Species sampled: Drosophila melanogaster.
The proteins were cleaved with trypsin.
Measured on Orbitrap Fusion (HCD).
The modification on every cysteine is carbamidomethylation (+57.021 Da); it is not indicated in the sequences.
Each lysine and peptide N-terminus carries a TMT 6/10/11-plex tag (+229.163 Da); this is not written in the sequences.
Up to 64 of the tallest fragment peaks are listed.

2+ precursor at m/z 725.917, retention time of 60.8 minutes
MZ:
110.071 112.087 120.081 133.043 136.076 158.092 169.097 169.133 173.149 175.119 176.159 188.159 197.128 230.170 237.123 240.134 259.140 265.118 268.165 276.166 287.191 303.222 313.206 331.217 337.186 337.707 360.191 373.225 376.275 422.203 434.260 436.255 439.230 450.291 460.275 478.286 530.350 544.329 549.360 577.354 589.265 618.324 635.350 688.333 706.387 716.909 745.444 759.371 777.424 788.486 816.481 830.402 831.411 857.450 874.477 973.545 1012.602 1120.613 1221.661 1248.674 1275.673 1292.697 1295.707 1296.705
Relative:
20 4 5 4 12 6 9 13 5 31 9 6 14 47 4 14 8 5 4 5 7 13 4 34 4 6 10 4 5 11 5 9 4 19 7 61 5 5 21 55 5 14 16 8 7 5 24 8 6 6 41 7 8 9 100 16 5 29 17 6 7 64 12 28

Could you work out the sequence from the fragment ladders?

The neutral mass is 1449.819 Da for the 2+ precursor at m/z 725.917.

y series, C-terminal end first, starting from the mass of water plus a proton (19.018):
y1 175.119: +156.101 = R
y2 276.166: +101.047 = T
y3 439.230: +163.064 = Y
y5 635.350: +196.120 = perhaps P + V (order unknown)
y6 706.387: +71.037 = A
y7 777.424: +71.037 = A
y8 874.477: +97.053 = P
y9 973.545: +99.068 = V
y10 1120.613: +147.068 = F
Beyond the last y ion, up to the whole peptide (MH+): 330.21 = T with the terminal +229.16

b ladder (N-terminus first), start = proton (1.007):
b1 331.217: +330.210 = T with the terminal +229.16
b2 478.286: +147.069 = F
b3 577.354: +99.068 = V
b5 745.444: +168.090 = perhaps A + P (order unknown)
b6 816.481: +71.037 = A
b8 1012.602: +196.121 = perhaps P + V (order unknown)
From the final b ion to the whole peptide (MH+ minus water): 420.21 = a gap, left open

These singly charged ions give only part of the sequence: TFVPAA[gap 196.121]YTR.

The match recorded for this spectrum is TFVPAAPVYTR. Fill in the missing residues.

PV weighs 196.121, for the gap of 196.121.
Peptide mass: 1449.818 Da (calculated).

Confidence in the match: 0.99
Ion assignments: 112.087 [imm. R-NH3]; 120.081 [imm. F]; 136.076 [imm. Y]; 158.092 [y1-NH3]; 169.097 [int(PA)]; 169.133 [int(VP-CO)]; 175.119 [y1]; 197.128 [int(VP)]; 230.170 [whole tag]; 237.123 [int(YT-CO)]; 240.134 [int(PAA)]; 259.140 [y2-NH3]; 265.118 [int(YT)]; 268.165 [int(VPA)]; 276.166 [y2]; 303.222 [a1]; 331.217 [b1]; 337.186 [int(PAAP)]; 360.191 [int(PVY)]; 422.203 [y3-NH3]; 436.255 [int(PAAPV)]; 439.230 [y3]; 450.291 [a2]; 460.275 [b2-H2O]; 478.286 [b2]; 549.360 [a3]; 577.354 [b3]; 618.324 [y5-NH3]; 635.350 [y5]; 706.387 [y6]; 716.909 [precursor-H2O^2]; 745.444 [b5]; 777.424 [y7]; 788.486 [a6]; 816.481 [b6]; 857.450 [y8-NH3]; 874.477 [y8]; 973.545 [y9]; 1012.602 [b8]; 1120.613 [y10]